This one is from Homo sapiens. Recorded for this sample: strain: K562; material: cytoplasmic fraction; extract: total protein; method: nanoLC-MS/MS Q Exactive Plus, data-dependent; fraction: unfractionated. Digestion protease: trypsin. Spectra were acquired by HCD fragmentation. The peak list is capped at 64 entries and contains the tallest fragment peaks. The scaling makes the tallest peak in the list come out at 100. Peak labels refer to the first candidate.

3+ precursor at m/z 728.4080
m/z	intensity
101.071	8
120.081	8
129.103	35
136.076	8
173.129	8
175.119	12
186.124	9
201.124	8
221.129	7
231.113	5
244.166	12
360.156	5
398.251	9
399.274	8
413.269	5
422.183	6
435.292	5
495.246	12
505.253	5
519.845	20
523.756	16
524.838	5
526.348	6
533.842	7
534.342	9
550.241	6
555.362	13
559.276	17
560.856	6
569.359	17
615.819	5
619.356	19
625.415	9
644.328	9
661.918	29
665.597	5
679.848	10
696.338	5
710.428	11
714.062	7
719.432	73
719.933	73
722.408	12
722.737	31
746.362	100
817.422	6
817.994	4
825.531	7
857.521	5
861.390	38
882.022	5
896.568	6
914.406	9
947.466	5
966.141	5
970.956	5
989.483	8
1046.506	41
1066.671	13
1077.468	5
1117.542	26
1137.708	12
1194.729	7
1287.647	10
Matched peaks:
m/z 175.119: y1
m/z 422.183: y3
m/z 550.241: y4
m/z 746.362: y6
m/z 861.390: y7
m/z 989.483: y8
m/z 495.246: y8++
m/z 1046.506: y9
m/z 523.756: y9++
m/z 1117.542: y10
m/z 559.276: y10++
m/z 615.819: y11++
m/z 1287.647: y12
m/z 644.328: y12++
m/z 679.848: y13++
m/z 398.251: b4
m/z 526.348: b5
m/z 625.415: b6
m/z 825.531: b8
m/z 413.269: b8++
m/z 896.568: b9
m/z 1066.671: b11
m/z 533.842: b11++
m/z 1137.708: b12
m/z 569.359: b12++
m/z 1194.729: b13
m/z 661.918: b14++
m/z 719.432: b15++
m/z 524.838: b11-H2O++
m/z 710.428: b15-H2O++
m/z 722.408: precursor-H2O+++
m/z 722.737: precursor-NH3+++
m/z 173.129: VT-CO internal
m/z 186.124: GK internal
m/z 201.124: VT internal
m/z 101.071: imm. Q
m/z 534.342: b11++ M+1
m/z 719.933: b15++ M+1
Ranked matches: {"RAGIKVTVAGLAGKDPVQC[Carbamidomethyl]SR": 0.99}
Modifications: carbamidomethylation on C19
Calculated monoisotopic mass: 2182.2005 Da
Precursor error: +0.8 ppm
Matched intensity: 76%
Bonds covered: 14 of 20
Protein match: Parkinson disease protein 7 (PARK7, Q99497)
Order taken from the database: R1-I4, T7-V8, P16-V17, C19-S20